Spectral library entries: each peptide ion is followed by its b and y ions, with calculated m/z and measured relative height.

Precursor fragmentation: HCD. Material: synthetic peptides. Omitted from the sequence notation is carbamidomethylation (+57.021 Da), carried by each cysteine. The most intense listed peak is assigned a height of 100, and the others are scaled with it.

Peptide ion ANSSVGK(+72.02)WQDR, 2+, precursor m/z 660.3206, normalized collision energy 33
175.119 | 22 [y1] / 186.087 | 22 [b2] / 273.119 | 9 [b3] / 290.146 | 7 [y2] / 360.151 | 2 [b4] /
402.704 | 1 [y5 2+] / 418.204 | 10 [y3] / 431.214 | 1 [y6 2+] / 480.749 | 3 [y7 2+] / 524.265 | 1 [y8 2+] /
604.284 | 33 [y4] / 624.802 | 1 [y10 2+] / 804.400 | 13 [y5] / 861.421 | 100 [y6] / 960.490 | 31 [y7] /
1030.495 | 1 [b9] / 1047.522 | 24 [y8] / 1134.554 | 29 [y9]

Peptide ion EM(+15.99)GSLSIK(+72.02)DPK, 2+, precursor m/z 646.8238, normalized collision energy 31
147.113 | 26 [y1] / 244.166 | 100 [y2] / 277.085 | 8 [b2] / 334.107 | 1 [b3] / 359.193 | 19 [y3] /
421.139 | 3 [b4] / 436.758 | 1 [y7 2+] / 534.223 | 1 [b5] / 559.309 | 56 [y4] / 582.302 | 1 [y10 2+] /
672.393 | 29 [y5] / 734.339 | 2 [b7] / 759.425 | 55 [y6] / 872.509 | 25 [y7] / 934.455 | 1 [b8] /
959.541 | 10 [y8] / 1016.562 | 37 [y9] / 1049.482 | 1 [b9]

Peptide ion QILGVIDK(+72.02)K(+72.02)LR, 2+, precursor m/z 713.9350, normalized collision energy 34
175.119 | 16 [y1] / 242.150 | 23 [b2] / 288.203 | 6 [y2] / 355.234 | 5 [b3] / 412.255 | 3 [b4] /
458.777 | 3 [y6 2+] / 488.319 | 8 [y3] / 511.324 | 2 [b5] / 688.435 | 38 [y4] / 803.462 | 48 [y5] /
916.546 | 75 [y6] / 1015.615 | 17 [y7] / 1072.636 | 86 [y8] / 1185.720 | 100 [y9] / 1298.804 | 3 [y10]

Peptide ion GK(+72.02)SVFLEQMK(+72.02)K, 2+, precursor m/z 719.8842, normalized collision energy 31
147.113 | 100 [y1] / 258.145 | 85 [b2] / 296.160 | 5 [b5 2+] / 345.177 | 48 [b3] / 347.229 | 25 [y2] /
478.269 | 29 [y3] / 546.773 | 3 [b9 2+] / 606.328 | 35 [y4] / 691.373 | 25 [y10 2+] / 735.371 | 24 [y5] /
848.455 | 18 [y6] / 961.499 | 10 [b8] / 995.523 | 36 [y7] / 1181.623 | 36 [y9]

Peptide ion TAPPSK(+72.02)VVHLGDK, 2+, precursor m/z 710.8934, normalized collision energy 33
147.113 | 6 [y1] / 173.092 | 3 [b2] / 262.140 | 3 [y2] / 270.145 | 2 [b3] / 319.161 | 6 [y3] /
367.198 | 1 [b4] / 432.245 | 4 [y4] / 454.230 | 1 [b5] / 484.282 | 1 [y8 2+] / 527.798 | 1 [y9 2+] /
569.304 | 4 [y5] / 576.325 | 17 [y10 2+] / 624.851 | 100 [y11 2+] / 668.373 | 3 [y6] / 767.441 | 3 [y7] /
967.557 | 2 [y8] / 1054.589 | 5 [y9] / 1151.642 | 13 [y10] / 1248.695 | 6 [y11]